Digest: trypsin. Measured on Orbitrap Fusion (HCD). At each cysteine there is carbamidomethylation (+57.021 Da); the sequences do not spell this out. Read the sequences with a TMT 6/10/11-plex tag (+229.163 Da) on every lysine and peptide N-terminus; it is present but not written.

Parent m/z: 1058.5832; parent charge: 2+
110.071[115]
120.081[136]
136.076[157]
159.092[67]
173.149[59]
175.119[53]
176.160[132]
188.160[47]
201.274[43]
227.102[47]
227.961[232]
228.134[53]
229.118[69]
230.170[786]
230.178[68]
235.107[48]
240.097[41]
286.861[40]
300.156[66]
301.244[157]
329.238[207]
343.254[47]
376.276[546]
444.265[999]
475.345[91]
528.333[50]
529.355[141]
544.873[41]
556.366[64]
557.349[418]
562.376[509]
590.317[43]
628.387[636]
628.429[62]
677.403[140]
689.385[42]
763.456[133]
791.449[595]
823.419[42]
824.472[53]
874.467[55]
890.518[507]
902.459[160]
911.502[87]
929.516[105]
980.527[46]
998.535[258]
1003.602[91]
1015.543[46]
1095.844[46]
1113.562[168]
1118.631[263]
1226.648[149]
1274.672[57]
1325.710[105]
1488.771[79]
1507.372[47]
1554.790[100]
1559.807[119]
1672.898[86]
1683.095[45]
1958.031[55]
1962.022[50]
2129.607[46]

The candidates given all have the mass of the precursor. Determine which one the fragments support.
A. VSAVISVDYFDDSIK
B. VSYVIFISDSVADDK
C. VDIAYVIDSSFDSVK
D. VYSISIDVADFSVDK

C. How many b and y ions does each candidate match? 2 for A, 2 for B, 22 for C and 4 for D.

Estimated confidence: 0.99
Ion assignments: 376.276 is y1 +K, 475.345 is y2 +V, 562.376 is y3 +S, 677.403 is y4 +D, 824.472 is y5 +F, 911.502 is y6 +S, 998.535 is y7 +S, 1113.562 is y8 +D, 1226.648 is y9 +I, 1325.710 is y10 +V, 1488.771 is y11 +Y, 1559.807 is y12 +A, 1672.898 is y13 +I, 329.238 is b1 +V, 444.265 is b2 +D, 557.349 is b3 +I, 628.387 is b4 +A, 791.449 is b5 +Y, 890.518 is b6 +V, 1003.602 is b7 +I, 1118.631 is b8 +D, 1554.790 is b12, 980.527 is y7-H2O, 1274.672 is b10-H2O, 301.244 is a1, 529.355 is a3, 763.456 is a5, 229.118 is internal DI, 235.107 is internal AY, 300.156 is internal DIA, 120.081 is imm F, 136.076 is imm Y, 230.170 is whole tag